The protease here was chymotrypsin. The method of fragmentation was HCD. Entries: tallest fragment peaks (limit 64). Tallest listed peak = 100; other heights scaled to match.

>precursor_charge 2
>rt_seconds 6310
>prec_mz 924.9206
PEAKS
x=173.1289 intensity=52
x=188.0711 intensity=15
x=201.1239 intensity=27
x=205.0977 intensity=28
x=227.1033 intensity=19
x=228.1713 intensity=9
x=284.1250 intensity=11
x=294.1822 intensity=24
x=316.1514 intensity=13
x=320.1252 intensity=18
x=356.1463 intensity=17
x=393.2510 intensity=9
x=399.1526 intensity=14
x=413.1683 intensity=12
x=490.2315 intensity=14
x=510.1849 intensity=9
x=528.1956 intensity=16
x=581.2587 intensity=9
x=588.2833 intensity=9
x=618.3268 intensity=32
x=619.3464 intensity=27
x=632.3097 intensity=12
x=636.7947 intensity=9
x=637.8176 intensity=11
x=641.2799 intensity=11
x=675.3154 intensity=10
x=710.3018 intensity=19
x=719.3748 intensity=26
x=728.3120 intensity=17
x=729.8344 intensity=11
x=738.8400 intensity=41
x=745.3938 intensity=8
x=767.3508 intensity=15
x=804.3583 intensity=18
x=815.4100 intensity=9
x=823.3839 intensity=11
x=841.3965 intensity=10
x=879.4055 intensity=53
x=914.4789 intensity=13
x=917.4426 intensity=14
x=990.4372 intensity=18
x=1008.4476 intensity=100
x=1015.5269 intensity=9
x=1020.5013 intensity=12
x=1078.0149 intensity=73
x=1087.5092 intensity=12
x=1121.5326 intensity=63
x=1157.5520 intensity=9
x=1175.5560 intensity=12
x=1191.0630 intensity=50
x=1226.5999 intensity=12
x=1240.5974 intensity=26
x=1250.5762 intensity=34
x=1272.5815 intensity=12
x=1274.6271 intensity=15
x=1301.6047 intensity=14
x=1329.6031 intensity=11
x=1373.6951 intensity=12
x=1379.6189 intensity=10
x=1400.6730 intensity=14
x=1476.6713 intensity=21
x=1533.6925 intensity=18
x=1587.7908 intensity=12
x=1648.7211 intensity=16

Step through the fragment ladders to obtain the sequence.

The precursor sits at m/z 924.9206 with charge 2+, so the neutral mass is 1847.827 Da.

y ladder (C-terminus first), start = water + proton (19.018):
y1 205.0977: +186.0799 = W
y2 320.1252: +115.0275 = maybe D
y4 490.2315: +170.1063 = maybe A + V, or G + L/I; order not shown
y5 618.3268: +128.0953 = K
y6 719.3748: +101.0480 = T
y7 879.4055: +160.0307 = C(+57.02)
y8 1008.4476: +129.0421 = E
y9 1121.5326: +113.0850 = L/I
y10 1250.5762: +129.0436 = E
y11 1379.6189: +129.0427 = E
y12 1476.6713: +97.0524 = P
y13 1533.6925: +57.0212 = G
y14 1648.7211: +115.0286 = D
Mass difference, last y ion to MH+: 200.11 = maybe L/I + S, or T + V; order not shown

b ladder (N-terminus first), start = proton (1.007):
b2 201.1239: +200.1166 = maybe L/I + S, or T + V; order not shown
b3 316.1514: +115.0275 = D
b ion 728.3120: +412.1606 = an open gap
b ion 841.3965: +113.0845 = L/I

Partial sequence: <200.1166>DGPEELEC[Carbamidomethyl]TK<170.1063><115.0275>W. L = Leu or Ile.

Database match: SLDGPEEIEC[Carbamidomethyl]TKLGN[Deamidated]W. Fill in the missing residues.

SL accounts for the 200.1166 gap (calc. 200.116).
LG accounts for the 170.1063 gap (calc. 170.106).
N[Deamidated] accounts for the 115.0275 gap (calc. 115.027).
The peptide's calculated mass is 1847.825 Da.

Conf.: confident
Fragment matches: a2 173.1289; b2 201.1239; y1 205.0977; internal PE 227.1033; internal GPE 284.1250; b3 316.1514; y2 320.1252; internal PEE 356.1463; internal DGPE 399.1526; internal GPEE 413.1683; y4 490.2315; b6-18 581.2587; y5 618.3268; b7-18 710.3018; y6 719.3748; b7 728.3120; y12-18^2 729.8344; y12^2 738.8400; y13^2 767.3508; b8-18 823.3839; b8 841.3965; y7 879.4055; y8-18 990.4372; y8 1008.4476; y9 1121.5326; y10 1250.5762; y11 1379.6189; y12 1476.6713; y13 1533.6925; y14 1648.7211